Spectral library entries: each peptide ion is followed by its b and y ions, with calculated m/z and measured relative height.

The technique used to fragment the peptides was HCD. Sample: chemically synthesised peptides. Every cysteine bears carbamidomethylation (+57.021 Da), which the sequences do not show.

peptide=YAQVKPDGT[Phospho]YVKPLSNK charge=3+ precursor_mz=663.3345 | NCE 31
147.113 240 y1
235.108 260 b2
343.713 100 y6 2+
348.188 140 y3
363.166 579 b3
461.272 80 y4
462.235 110 b4
558.325 999 y5
686.420 280 y6
699.837 110 y12 2+
763.884 130 y13 2+
785.488 160 y7
802.409 100 b7

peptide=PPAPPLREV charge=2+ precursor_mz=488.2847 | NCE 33
195.113 90 b2
266.150 120 b3
307.187 40 y5 2+
355.713 999 y6 2+
363.203 20 b4
391.232 10 y7 2+
439.758 110 y8 2+
516.314 20 y4
613.367 270 y5
710.420 649 y6
781.457 270 y7
878.509 519 y8

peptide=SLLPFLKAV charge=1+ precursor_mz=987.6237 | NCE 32
201.123 290 b2
314.207 270 b3
317.218 490 y3
411.260 180 b4
430.302 230 y4
558.329 450 b5
577.371 40 y5
671.413 310 b6
674.424 999 y6
787.508 130 y7
799.508 30 b7
870.545 539 b8

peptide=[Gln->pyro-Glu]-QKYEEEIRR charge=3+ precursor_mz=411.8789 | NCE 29
175.119 60 y1
222.656 190 y3 2+
240.134 150 b2
287.177 60 y4 2+
351.698 140 y5 2+
403.198 50 b3
416.220 310 y6 2+
497.751 999 y7 2+
532.240 10 b4

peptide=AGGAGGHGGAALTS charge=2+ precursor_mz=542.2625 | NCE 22
106.050 30 y1
186.087 20 b3
207.098 679 y2
257.124 30 b4
320.182 70 y3
382.675 60 b11 2+
391.219 20 y4
439.217 290 b12 2+
478.233 30 y12 2+
489.741 999 b13 2+
508.226 20 b7
693.306 80 b10
764.343 250 b11
827.401 50 y10
877.427 919 b12
978.475 30 b13

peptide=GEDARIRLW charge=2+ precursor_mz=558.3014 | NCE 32
187.071 90 b2
205.097 90 y1
302.098 60 b3
318.181 40 y2
372.237 30 y5 2+
399.714 140 b7 2+
407.756 999 y6 2+
456.257 30 b8 2+
465.269 949 y7 2+
474.282 40 y3
529.237 30 b5
587.366 100 y4
642.321 20 b6

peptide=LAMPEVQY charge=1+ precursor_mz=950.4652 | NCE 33
182.081 60 y1
185.128 250 b2
310.140 410 y2
316.169 110 b3
409.208 340 y3
413.222 50 b4
542.264 130 b5
635.304 999 y5
641.333 170 b6
766.344 130 y6

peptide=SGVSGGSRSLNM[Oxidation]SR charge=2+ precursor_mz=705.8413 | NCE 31
145.061 40 b2
175.119 999 y1
244.129 689 b3
262.151 370 y2
331.161 320 b4
388.183 120 b5
409.186 110 y3
445.204 80 b6
501.752 100 b11 2+
523.229 160 y4
540.764 180 y10 2+
575.269 80 b12 2+
633.815 120 y12 2+
636.313 180 y5
688.337 899 b8
723.345 500 y6
775.369 110 b9
888.453 310 b10
1002.496 300 b11
1149.532 140 b12
1236.564 260 b13

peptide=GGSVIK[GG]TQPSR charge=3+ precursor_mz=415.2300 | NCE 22
115.050 40 b2
175.119 30 y1
180.106 90 y3 2+
202.082 50 b3
262.151 20 y2
294.659 20 y5 2+
301.151 90 b4
359.204 999 y3
379.214 30 b7 2+
414.235 50 b5
415.728 210 y6 2+
443.243 20 b8 2+
472.270 370 y7 2+
487.262 90 y4
521.804 60 y8 2+
565.320 60 y9 2+
588.310 110 y5
656.373 50 b6
757.420 20 b7
830.448 20 y6